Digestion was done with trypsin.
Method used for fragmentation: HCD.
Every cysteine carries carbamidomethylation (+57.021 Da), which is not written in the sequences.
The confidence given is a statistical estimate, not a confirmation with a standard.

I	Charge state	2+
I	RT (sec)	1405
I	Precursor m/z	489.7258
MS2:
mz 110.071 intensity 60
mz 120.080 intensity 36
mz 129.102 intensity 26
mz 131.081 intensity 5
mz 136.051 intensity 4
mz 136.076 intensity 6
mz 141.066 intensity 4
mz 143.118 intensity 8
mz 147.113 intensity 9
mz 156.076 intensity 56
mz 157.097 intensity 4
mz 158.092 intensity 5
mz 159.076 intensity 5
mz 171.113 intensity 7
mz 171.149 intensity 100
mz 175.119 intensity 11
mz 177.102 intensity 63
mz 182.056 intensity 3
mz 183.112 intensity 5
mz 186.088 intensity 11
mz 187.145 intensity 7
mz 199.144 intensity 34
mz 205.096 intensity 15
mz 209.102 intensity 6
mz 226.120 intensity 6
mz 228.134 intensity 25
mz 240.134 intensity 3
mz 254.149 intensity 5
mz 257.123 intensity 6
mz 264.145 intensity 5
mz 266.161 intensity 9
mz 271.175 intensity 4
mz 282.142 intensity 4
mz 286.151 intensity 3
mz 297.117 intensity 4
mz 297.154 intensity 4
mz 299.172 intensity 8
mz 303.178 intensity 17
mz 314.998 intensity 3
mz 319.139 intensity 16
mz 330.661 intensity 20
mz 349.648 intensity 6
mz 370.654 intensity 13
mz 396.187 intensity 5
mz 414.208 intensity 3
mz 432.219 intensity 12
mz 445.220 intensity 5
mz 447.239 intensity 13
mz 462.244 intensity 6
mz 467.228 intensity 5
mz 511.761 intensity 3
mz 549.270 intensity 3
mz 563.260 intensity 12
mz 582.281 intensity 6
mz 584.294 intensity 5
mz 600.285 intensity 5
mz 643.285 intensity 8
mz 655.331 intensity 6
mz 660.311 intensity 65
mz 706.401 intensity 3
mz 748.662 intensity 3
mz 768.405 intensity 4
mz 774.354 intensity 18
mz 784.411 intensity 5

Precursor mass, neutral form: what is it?
Applying (m/z − 1.00728) × 2 yields 977.437 Da.

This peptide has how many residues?
Length: 8 residues.

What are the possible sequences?
GFNPMEQR, high

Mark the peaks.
[(120.080, "Imm-F"), (158.092, "y1-NH3"), (175.119, "y1"), (177.102, "a2"), (205.096, "b2"), (286.151, "y2-NH3"), (303.178, "y2"), (319.139, "b3"), (330.661, "y5^2+"), (414.208, "y3-H2O"), (432.219, "y3"), (563.260, "y4"), (643.285, "y5-NH3"), (660.311, "y5"), (774.354, "y6")]

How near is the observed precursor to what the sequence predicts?
The expected m/z is 489.7267, making the error -1.9 ppm.